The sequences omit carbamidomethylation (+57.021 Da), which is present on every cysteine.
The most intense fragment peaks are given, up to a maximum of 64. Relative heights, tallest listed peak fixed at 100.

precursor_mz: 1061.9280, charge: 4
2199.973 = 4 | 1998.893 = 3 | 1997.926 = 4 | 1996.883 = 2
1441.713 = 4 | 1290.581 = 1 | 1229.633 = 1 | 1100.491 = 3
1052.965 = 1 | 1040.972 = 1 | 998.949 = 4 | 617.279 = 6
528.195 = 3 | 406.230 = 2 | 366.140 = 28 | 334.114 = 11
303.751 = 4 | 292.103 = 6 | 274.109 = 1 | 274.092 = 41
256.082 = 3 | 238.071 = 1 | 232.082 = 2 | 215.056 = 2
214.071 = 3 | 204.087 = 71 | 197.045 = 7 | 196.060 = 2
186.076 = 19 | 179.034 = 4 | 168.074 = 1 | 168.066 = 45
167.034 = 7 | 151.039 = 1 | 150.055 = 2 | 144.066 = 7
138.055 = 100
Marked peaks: none
Peptide: unassigned

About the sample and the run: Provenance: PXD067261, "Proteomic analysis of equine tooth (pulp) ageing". The sample was prepared from Equus caballus. Experimental condition: material: dental pulp of cheek tooth; extract: guanidine hydrochloride extract. Protease: trypsin. Instrument = Q Exactive HF.